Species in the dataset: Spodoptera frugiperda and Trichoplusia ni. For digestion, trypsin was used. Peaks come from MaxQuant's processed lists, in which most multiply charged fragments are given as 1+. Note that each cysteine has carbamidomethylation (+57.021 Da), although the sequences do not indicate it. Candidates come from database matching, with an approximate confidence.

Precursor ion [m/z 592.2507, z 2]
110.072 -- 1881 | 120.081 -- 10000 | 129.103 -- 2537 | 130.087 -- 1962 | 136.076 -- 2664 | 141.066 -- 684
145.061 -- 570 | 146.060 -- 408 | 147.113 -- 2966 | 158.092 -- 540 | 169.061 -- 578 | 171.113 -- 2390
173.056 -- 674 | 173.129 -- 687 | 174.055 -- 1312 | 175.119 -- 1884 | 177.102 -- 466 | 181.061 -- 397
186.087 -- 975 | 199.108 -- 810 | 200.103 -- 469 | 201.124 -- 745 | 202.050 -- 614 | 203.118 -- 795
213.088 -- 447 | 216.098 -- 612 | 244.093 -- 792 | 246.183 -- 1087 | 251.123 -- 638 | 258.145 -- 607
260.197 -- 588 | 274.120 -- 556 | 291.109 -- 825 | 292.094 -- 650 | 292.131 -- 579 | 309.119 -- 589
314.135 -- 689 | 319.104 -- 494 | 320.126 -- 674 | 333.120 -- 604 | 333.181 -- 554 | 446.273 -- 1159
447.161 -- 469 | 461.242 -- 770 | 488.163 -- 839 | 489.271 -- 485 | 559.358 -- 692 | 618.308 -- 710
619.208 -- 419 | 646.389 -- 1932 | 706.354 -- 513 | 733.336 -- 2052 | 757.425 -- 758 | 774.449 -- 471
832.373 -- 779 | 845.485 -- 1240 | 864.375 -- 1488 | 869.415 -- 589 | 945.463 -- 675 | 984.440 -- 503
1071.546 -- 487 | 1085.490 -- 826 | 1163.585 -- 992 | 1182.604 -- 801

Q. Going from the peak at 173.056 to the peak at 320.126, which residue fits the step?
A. The distance between the peaks is 147.070, which fits the residue mass of phenylalanine (F), 147.068.

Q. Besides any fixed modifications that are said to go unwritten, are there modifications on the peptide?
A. No, there is none to report.

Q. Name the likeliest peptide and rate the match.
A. DGFMDENEVK
Confidence: 99%
Next best: n/a

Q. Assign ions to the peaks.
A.
F immonium	120.081
y1-H2O	129.103
y1-NH3	130.087
a2	145.061
y1	147.113
b2	173.056
y2	246.183
a3	292.131
b3	320.126
internal DENE	488.163
y4	489.271
y5	618.308
y6	733.336
y7	864.375

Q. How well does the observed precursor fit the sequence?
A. With a calculated m/z of 592.2504, the error comes to +0.5 ppm.

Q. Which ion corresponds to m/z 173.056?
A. At m/z 173.056: b2, corresponding to the first 2 residues (DG), charge 1+.

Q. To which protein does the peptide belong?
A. Reticulocalbin-3 (LOC118263435, A0A2H1WQL7, Spodoptera frugiperda), residues 253 to 262 (not unique: other genes encoding it, 1).

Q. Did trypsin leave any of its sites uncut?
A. No missed sites.